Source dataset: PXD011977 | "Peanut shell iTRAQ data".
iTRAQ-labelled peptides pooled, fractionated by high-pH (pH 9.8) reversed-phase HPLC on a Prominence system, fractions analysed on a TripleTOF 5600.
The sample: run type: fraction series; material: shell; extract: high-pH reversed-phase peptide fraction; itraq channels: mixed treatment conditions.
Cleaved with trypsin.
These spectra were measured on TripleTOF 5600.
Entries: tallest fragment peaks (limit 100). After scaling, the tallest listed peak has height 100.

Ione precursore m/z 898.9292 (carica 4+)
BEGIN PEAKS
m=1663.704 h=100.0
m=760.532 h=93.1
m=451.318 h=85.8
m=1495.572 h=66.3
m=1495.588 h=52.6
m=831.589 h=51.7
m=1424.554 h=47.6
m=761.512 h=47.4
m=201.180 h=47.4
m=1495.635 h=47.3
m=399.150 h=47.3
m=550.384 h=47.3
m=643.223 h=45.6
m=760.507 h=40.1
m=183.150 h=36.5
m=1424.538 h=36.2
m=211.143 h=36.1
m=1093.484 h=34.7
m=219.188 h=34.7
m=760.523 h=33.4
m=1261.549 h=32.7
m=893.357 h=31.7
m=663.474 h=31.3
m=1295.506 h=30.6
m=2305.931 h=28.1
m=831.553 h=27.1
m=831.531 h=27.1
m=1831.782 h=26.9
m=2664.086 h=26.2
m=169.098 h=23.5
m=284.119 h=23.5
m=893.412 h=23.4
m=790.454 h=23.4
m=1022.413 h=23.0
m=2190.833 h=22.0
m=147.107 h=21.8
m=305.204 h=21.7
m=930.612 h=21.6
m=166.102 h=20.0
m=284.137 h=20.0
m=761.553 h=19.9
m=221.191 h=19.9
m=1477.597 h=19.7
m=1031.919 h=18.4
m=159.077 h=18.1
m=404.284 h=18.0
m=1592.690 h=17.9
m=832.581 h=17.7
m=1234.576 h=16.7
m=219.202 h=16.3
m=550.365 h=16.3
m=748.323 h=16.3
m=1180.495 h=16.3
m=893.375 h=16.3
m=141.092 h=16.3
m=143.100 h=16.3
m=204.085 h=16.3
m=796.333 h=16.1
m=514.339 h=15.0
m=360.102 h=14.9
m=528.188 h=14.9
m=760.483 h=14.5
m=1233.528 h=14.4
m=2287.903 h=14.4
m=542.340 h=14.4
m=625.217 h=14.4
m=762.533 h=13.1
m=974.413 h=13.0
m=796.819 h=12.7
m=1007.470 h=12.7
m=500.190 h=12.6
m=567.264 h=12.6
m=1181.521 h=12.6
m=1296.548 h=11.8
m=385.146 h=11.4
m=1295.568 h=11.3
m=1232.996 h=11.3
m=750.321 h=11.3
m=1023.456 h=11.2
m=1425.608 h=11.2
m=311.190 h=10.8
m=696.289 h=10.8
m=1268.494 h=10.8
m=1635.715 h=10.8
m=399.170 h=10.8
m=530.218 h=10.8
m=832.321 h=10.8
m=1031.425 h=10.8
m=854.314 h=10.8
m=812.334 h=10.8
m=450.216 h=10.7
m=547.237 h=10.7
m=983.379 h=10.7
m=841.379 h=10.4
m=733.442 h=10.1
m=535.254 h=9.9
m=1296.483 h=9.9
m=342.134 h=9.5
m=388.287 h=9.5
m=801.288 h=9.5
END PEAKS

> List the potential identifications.
[Acetyl]-SSADPEHREEDEAPAPADDEDTGAQVAPIVK[iTRAQ8plex] - 99%

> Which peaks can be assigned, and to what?
- 360.102: internal DDE
- 399.150: internal PADD
- 451.318: y1
- 500.190: b5
- 530.218: internal REED
- 550.384: y2
- 643.223: internal PADDED
- 663.474: y3
- 760.523: y4
- 796.819: b14^2
- 831.553: y5
- 930.612: y6
- 1022.413: b19-H2O^2
- 1031.425: b19^2
- 1031.919: b19^2+i
- 1180.495: b10
- 1295.506: b11
- 1424.554: b12
- 1477.597: b13-H2O
- 1495.588: b13
- 1663.704: b15
- 1831.782: b17
- 2190.833: b20
- 2287.903: b21-H2O
- 2305.931: b21

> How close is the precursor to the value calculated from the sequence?
Computed m/z 898.9262, giving +3.4 ppm error.

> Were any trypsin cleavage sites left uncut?
1, C-terminal to R8.

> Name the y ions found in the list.
y1, y2, y3, y4, y5 and y6.

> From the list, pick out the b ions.
b5, b10, b11, b12, b13, b14, b15, b17, b19, b20 and b21.